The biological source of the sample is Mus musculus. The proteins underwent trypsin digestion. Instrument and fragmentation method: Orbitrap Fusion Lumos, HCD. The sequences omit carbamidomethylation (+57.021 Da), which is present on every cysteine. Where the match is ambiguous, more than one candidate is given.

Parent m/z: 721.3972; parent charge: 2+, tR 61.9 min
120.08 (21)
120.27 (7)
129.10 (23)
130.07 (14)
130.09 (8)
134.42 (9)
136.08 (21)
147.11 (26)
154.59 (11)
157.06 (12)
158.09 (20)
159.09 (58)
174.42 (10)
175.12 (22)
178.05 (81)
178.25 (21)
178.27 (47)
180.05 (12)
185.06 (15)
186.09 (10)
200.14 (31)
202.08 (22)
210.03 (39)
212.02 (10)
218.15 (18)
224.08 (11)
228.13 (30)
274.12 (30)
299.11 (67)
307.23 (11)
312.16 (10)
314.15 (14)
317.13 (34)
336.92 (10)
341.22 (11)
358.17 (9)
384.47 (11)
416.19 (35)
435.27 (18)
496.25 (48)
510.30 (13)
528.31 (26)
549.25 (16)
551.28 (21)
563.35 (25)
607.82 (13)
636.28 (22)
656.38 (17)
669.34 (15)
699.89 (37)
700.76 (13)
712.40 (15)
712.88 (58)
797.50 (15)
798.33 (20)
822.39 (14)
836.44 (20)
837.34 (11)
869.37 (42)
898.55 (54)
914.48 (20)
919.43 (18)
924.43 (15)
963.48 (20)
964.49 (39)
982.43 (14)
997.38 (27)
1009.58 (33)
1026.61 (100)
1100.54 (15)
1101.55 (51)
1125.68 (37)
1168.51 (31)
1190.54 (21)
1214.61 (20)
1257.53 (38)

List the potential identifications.
1. (+43.01)-SWVQTLRPVNAK: probable

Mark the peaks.
1026.61 (y9), 299.11 (b2-H2O), 159.09 (imm. W), 712.88 (prec-NH3++), 898.55 (y8), 1125.68 (y10), 416.19 (b3), 317.13 (b2), 1009.58 (y9-NH3), 200.14 (y2-H2O), 147.11 (y1), 528.31 (y5), 563.35 (y10++), 129.10 (y1-H2O), 914.48 (b7), 218.15 (y2), 656.38 (y11++), 712.40 (prec-H2O++), 797.50 (y7), 130.09 (y1-NH3)

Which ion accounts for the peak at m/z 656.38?
Ion: y11++. m/z: 656.38. Corresponds to the last 11 residues (WVQTLRPVNAK), charge 2+.

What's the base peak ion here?
m/z 1026.61, ion y9, the last 9 residues (QTLRPVNAK), charge 1+.

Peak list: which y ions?
y1, y2, y5, y7, y8, y9, y10 and y11.